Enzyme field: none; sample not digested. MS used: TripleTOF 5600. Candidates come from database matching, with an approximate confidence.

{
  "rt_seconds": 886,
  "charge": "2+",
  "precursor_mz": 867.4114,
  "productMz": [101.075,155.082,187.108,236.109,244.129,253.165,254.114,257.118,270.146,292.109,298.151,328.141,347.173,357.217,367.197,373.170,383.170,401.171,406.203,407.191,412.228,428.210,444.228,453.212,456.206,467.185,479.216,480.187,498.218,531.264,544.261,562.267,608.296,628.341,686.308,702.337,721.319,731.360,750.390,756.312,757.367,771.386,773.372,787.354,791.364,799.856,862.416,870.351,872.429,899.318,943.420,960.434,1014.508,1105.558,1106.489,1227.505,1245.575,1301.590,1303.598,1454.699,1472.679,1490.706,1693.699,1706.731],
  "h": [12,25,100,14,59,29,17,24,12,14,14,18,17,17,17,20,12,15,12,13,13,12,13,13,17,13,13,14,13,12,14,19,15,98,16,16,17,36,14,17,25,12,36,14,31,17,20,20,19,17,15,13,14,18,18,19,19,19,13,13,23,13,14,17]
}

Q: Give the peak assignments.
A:
- internal GP, 155.08
- y2, 187.11
- y3, 244.13
- b3, 347.17
- y4, 357.22
- internal EPSS, 401.17
- y5, 444.23
- y6, 531.26
- b5-H2O, 544.26
- b5, 562.27
- y7, 628.34
- b7-H2O, 702.34
- y8, 757.37
- b8-H2O, 773.37
- b8, 791.36
- b9, 862.42
- y9, 872.43
- y10, 943.42
- b10-NH3, 960.43
- y11, 1014.51
- b11, 1106.49
- b15-H2O, 1472.68
- b15, 1490.71

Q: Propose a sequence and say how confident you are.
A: {"AFQQSGTAADEPSSLGPA": "very high"}

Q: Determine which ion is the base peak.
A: What appears at m/z 187.108 is y2, namely the last 2 residues (PA), charge 1+.

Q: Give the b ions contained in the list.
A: b3, b5, b8, b9, b11 and b15.

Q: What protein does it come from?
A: Peroxisomal membrane protein PEX14 (PEX14, O75381), residues 66 to 83.

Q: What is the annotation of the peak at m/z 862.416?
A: m/z 862.416 is assigned as b9, that is, the first 9 residues (AFQQSGTAA), charge 1+.